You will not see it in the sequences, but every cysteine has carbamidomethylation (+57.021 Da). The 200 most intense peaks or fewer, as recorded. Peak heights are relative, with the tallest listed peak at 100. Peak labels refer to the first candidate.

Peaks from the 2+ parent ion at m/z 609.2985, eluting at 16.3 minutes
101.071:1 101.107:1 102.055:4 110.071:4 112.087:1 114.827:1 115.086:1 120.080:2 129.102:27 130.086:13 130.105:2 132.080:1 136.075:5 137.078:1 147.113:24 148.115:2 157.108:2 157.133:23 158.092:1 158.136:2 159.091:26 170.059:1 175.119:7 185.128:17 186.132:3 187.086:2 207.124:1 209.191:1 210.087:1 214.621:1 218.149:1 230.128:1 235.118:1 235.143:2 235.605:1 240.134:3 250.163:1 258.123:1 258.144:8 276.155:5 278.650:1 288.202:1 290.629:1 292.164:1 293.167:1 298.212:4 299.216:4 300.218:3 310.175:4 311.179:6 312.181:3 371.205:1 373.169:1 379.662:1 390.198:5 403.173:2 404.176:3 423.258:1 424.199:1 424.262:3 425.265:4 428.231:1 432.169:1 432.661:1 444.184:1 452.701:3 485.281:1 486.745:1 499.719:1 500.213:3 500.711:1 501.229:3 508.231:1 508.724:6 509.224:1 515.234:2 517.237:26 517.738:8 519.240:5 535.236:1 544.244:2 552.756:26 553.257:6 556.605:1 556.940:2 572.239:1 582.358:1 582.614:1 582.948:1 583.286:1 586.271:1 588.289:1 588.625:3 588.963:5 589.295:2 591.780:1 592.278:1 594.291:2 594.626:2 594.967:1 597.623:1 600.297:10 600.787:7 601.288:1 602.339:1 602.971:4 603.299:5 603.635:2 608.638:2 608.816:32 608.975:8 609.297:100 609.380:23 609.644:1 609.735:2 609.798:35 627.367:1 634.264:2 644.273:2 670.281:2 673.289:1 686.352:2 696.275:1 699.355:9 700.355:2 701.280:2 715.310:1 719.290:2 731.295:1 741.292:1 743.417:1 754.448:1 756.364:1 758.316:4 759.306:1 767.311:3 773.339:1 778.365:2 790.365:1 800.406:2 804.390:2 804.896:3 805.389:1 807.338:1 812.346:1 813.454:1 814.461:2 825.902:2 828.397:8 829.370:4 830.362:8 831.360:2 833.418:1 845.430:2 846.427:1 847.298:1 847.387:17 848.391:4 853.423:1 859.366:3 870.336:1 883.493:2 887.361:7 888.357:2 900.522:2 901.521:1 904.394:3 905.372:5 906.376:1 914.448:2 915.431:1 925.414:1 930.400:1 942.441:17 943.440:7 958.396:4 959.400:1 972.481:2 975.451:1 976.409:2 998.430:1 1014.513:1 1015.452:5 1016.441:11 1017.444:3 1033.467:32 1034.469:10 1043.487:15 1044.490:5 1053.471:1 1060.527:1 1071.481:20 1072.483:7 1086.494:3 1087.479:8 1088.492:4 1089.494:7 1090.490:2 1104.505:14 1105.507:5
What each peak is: y1 (147.11) | y2 (276.16) | y3 (390.20) | y4 (519.24) | y5 (634.26) | y6 (790.37) | y7 (847.39) | y7++ (424.20) | y8 (1033.47) | y8++ (517.24) | y9 (1104.51) | y9++ (552.76) | b2 (185.13) | b3 (371.21) | b4 (428.23) | b6 (699.36) | b7 (828.40) | b8 (942.44) | b9 (1071.48) | y1-H2O (129.10) | y1-NH3 (130.09) | y2-H2O (258.14) | y3-NH3 (373.17) | y4-H2O (501.23) | y6-NH3 (773.34) | y7-H2O (829.37) | y7-NH3 (830.36) | y8-H2O (1015.45) | y8-NH3 (1016.44) | y8-H2O++ (508.23) | y8-NH3++ (508.72) | y9-H2O (1086.49) | y9-NH3 (1087.48) | y9-NH3++ (544.24) | b8-NH3 (925.41) | b9-H2O (1053.47) | a2 (157.13) | a7 (800.41) | a8 (914.45) | a9 (1043.49) | precursor-H2O++ (600.30) | precursor-NH3++ (600.79) | precursor++ (609.30) | internal-AW-CO (230.13) | internal-AW (258.12) | internal-WGRD (515.23) | imm K (101.11) | imm E (102.06) | imm R-NH3 (112.09) | imm W (159.09) | y1-H2O isotope (130.11) | y1 isotope (148.12) | a2 isotope (158.14) | b2 isotope (186.13) | y8-NH3++ isotope (509.22) | y8++ isotope (517.74) | y9++ isotope (553.26) | precursor-NH3++ isotope (601.29) | b6 isotope (700.36) | y7-NH3 isotope (831.36) | y7 isotope (848.39) | b8 isotope (943.44) | y8-NH3 isotope (1017.44) | y8 isotope (1034.47) | a9 isotope (1044.49) | b9 isotope (1072.48) | y9 isotope (1105.51)
Sequences that fit:
1) LAWGRDENEK - very strong, 99%
Calculated monoisotopic mass: 1216.5836 Da
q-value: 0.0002
Residues whose order the peaks leave open: none

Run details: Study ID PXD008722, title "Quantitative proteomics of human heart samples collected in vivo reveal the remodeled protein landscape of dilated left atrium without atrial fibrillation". This one is from Homo sapiens. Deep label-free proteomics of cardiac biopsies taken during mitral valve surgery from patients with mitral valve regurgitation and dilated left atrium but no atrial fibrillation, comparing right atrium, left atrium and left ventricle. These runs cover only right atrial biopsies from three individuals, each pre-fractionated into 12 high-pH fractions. Conditions of this sample: material: right atrium biopsy; clinical group: mitral valve regurgitation; fraction: 11. enzyme=trypsin. Instrument used: Q Exactive. Fragmentation used: HCD.